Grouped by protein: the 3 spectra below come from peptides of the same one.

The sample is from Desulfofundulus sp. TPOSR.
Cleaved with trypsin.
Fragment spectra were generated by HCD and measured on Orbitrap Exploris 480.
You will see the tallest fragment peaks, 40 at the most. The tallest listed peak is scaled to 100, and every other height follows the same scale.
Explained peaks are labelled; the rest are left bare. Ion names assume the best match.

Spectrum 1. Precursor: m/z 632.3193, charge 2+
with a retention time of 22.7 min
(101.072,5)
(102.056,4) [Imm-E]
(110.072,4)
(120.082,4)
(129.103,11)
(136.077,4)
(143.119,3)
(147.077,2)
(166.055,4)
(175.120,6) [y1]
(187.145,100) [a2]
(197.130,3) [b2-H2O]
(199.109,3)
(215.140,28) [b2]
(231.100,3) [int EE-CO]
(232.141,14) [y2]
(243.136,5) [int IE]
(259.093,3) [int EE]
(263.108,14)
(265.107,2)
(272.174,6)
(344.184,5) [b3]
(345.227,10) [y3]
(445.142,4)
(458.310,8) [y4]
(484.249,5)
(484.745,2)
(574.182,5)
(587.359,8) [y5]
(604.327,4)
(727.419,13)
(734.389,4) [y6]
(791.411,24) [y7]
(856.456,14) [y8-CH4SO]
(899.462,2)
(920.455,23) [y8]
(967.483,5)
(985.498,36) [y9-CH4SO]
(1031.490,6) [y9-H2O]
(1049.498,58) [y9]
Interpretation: TIEEGM[+15.9949]ELLGR
Probability: 0.99

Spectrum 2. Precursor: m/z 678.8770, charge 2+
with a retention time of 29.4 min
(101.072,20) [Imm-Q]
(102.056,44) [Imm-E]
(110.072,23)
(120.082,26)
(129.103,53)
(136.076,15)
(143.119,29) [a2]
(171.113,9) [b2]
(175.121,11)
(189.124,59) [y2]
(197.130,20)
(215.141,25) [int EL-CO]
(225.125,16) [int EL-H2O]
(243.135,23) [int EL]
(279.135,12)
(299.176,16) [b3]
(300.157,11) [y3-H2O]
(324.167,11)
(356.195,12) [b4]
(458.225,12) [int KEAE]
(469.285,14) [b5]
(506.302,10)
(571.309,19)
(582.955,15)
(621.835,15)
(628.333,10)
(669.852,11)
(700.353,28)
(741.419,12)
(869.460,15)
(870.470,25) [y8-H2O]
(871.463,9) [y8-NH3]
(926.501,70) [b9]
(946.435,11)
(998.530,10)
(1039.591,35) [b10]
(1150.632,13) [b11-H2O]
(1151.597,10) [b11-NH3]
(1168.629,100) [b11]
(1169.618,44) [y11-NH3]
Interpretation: GIQGIKEAELEIG
Probability: 0.99

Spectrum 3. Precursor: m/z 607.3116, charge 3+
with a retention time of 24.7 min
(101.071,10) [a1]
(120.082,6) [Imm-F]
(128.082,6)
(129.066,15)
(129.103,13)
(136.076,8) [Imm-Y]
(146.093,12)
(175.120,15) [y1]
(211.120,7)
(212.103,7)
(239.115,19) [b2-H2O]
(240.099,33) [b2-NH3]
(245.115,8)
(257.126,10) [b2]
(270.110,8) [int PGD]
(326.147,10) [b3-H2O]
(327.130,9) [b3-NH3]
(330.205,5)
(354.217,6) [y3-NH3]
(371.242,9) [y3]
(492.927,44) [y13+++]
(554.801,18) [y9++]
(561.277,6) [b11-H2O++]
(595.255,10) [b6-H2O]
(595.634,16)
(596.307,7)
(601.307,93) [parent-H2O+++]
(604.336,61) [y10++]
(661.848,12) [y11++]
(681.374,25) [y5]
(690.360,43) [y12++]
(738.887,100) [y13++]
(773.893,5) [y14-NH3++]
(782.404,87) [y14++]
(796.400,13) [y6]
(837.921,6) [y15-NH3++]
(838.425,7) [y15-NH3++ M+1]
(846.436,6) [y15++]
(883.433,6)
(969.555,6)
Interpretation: QQSPGDVGRVDFYPVR
Probability: 0.99

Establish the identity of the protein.
NAD(P)-dependent iron-only hydrogenase catalytic subunit (SAMN02745219_02958, A0A1M6KRP4, Desulfofundulus thermosubterraneus).

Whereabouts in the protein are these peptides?
TIEEGMELLGR (280-290), QQSPGDVGRVDFYPVR (438-453), GIQGIKEAELEIG (454-466).

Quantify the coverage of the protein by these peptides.
40 of 678 residues (6%).